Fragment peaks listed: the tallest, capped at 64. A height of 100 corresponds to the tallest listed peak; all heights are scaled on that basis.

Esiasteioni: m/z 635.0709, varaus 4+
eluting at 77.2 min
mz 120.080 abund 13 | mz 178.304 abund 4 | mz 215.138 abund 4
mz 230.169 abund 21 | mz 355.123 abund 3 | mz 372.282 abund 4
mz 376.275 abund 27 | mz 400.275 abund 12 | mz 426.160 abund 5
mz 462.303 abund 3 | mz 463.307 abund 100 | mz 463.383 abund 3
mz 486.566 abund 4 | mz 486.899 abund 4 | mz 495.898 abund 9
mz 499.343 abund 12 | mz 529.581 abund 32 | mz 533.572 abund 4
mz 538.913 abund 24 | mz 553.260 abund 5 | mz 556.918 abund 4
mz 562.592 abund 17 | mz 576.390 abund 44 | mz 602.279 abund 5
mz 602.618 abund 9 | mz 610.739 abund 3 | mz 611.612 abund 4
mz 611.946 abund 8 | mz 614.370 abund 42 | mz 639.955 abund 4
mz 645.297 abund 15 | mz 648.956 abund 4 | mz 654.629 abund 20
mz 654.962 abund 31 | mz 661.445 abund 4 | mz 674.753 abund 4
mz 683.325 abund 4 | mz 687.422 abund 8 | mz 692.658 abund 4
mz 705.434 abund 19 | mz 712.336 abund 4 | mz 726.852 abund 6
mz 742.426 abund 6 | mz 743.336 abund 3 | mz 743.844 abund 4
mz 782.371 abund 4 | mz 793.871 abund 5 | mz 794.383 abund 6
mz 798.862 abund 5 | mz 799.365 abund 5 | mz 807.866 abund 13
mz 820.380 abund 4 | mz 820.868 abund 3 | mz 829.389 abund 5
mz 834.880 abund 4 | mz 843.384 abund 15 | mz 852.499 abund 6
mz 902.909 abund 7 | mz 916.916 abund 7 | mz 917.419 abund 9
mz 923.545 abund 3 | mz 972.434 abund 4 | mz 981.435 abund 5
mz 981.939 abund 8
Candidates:
#1 (+229.16)-GIVDQSQQAYQEAFEISK(+229.16) with a calcium ion in place of two protons (+37.947 Da) (unlocalised)	very likely
Neutral mass: 2536.254 Da
Peak identities: 120.080 is imm. F | 230.169 is tag ion | 372.282 is a2 | 376.275 is y1 | 400.275 is b2 | 463.307 is y2 | 499.343 is b3 | 576.390 is y3 | 614.370 is b4 | 687.422 is y4-18 | 705.434 is y4 | 726.852 is y10(2+) | 742.426 is b5 | 852.499 is y5 | 923.545 is y6

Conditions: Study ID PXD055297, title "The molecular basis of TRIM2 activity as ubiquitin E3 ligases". Organisms in this study: Homo sapiens and Mus musculus. The digestion used trypsin. The spectra were recorded with HCD fragmentation.